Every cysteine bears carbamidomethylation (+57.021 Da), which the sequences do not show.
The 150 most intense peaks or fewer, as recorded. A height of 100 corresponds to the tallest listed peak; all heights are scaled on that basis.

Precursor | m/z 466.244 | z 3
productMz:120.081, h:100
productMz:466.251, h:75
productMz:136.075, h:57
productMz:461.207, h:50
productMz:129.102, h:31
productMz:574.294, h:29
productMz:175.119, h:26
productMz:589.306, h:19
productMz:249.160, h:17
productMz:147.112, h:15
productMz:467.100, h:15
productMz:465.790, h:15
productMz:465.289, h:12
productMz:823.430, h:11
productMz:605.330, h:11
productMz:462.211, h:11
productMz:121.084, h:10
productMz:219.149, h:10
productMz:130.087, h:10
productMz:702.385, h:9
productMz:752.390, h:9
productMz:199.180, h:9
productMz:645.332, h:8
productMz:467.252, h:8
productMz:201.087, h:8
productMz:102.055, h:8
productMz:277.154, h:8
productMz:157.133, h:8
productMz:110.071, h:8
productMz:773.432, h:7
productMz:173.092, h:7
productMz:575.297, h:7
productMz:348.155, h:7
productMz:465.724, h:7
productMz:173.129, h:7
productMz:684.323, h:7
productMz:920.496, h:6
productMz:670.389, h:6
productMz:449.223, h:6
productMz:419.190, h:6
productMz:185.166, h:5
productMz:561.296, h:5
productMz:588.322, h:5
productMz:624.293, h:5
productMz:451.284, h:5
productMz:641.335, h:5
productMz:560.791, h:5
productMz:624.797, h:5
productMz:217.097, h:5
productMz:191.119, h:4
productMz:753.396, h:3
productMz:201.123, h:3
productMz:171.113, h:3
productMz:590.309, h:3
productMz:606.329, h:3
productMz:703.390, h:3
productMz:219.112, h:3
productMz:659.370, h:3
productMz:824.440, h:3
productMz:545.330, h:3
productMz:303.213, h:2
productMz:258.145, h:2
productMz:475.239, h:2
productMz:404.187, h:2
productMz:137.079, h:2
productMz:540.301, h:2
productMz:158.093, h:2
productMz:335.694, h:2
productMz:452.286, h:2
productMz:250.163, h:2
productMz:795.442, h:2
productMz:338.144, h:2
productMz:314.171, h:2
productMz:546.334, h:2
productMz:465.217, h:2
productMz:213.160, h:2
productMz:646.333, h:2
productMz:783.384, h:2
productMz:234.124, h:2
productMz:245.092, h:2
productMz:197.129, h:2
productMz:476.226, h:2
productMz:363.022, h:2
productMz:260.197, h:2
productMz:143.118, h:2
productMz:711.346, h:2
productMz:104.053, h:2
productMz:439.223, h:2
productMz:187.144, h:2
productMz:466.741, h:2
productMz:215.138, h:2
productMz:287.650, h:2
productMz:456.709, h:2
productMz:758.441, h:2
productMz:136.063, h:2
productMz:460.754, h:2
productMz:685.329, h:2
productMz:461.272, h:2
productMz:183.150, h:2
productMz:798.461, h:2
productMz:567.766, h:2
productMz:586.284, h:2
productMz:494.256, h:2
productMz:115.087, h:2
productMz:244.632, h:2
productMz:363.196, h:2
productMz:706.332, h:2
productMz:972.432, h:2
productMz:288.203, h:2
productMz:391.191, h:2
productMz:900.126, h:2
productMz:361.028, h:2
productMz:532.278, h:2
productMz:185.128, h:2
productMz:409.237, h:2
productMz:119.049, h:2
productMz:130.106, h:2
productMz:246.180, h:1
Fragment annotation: 147.11 y1, 303.21 y2, 532.28 y4, 589.31 y5, 702.39 y6, 773.43 y7, 920.50 y8, 460.75 y8²⁺, 560.79 y10²⁺, 277.15 b2, 624.29 b5, 129.10 y1-H2O, 130.09 y1-NH3, 249.16 a2, 314.17 int LAE, 348.16 int AEF, 419.19 int AEFA, 102.06 imm. E, 120.08 imm. F, 136.08 imm. Y, 121.08 imm. F iso1, 130.11 y1-H2O iso1, 137.08 imm. Y iso1, 250.16 a2 iso1, 561.30 y10²⁺ iso1, 590.31 y5 iso1, 703.39 y6 iso1
Top candidate: YLAEFAIGNDRK
Conf.: 99%
Elemental formula: C63H97N17O19; Calculated mass: 1395.7147 Da; Intensity explained: 40%; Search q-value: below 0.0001; Protein: 14-3-3 protein epsilon (100114066, A0A7M7H8P9); Position in protein: 131-142; Species: Nasonia vitripennis; Residues whose order the peaks leave open: Y1-L2, A3-E4, N9-D10

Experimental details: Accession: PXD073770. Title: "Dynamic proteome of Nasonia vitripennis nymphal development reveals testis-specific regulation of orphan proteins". Sample from Nasonia vitripennis. The peptides come from proteins digested with trypsin. Note that the instrument was Q Exactive HF.